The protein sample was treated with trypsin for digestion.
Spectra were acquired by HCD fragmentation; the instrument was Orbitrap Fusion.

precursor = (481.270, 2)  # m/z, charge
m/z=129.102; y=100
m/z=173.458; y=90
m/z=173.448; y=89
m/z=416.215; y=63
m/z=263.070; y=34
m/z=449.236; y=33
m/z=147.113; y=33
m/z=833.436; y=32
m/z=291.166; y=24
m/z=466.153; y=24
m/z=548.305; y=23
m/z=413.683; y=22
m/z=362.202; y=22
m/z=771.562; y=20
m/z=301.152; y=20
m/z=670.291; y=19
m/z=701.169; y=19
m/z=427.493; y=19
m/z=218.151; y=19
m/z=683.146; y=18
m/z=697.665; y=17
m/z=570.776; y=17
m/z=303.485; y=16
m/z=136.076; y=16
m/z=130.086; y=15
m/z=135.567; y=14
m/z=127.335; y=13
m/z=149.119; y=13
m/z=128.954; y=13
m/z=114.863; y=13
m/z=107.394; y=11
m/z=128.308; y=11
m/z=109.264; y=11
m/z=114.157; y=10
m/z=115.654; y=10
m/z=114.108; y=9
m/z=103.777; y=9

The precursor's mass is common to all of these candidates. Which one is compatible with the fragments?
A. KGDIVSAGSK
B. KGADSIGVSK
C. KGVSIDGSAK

Candidate A: KGDIVSAGSK. b and y ions that find a matching peak: 7 for A, 2 for B and 4 for C.

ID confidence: secure, 99%
Assigned peaks:
- y1, 147.113
- y3, 291.166
- y4, 362.202
- y5, 449.236
- y6, 548.305
- y9, 833.436
- b3, 301.152
- y1-H2O, 129.102
- y1-NH3, 130.086